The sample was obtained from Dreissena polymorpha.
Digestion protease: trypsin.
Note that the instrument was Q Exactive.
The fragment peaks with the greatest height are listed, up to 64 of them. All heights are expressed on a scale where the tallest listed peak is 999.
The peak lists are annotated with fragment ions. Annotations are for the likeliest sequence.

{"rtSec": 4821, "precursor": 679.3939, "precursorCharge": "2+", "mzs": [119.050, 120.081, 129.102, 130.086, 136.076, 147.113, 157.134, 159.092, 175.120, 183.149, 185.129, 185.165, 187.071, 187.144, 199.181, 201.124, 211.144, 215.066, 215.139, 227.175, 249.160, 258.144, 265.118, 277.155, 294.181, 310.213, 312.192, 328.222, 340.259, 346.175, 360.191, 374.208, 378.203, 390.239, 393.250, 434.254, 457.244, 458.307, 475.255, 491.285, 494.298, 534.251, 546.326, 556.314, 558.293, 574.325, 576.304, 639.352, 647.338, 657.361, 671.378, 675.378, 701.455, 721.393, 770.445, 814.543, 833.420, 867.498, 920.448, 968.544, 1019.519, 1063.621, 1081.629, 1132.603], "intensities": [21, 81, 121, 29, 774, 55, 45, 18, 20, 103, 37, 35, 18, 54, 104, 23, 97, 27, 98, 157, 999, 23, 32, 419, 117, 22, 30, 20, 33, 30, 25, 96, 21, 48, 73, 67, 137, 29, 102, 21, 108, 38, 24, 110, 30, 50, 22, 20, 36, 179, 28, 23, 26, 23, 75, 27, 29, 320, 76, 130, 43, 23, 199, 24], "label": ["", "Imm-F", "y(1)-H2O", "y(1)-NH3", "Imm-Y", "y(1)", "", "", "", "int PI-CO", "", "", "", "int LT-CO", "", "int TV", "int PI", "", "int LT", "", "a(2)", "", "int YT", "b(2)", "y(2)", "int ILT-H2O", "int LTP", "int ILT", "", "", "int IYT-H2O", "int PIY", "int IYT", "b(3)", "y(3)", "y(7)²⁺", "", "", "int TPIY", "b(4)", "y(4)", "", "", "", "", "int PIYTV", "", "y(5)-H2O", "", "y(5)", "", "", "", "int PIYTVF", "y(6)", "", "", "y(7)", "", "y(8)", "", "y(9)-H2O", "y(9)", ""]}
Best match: YILTPIYTVFK
Probability correct: 0.99
PTMs: none
Chemical formula: C69H104N12O16
Calculated mass: 1356.7693 Da
Intensity explained: 79%
Bonds covered: 9 of 10
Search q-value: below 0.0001
Species: Dreissena polymorpha
Probable co-eluting peptide: LLLVSWISDNAK, charge 2, m/z 679.89; its peaks: b(2) 227.18, b(3) 340.26, y(5) 534.25, y(6) 647.34, y(7) 833.42, y(8) 920.45, y(9) 1019.52, y(10) 1132.60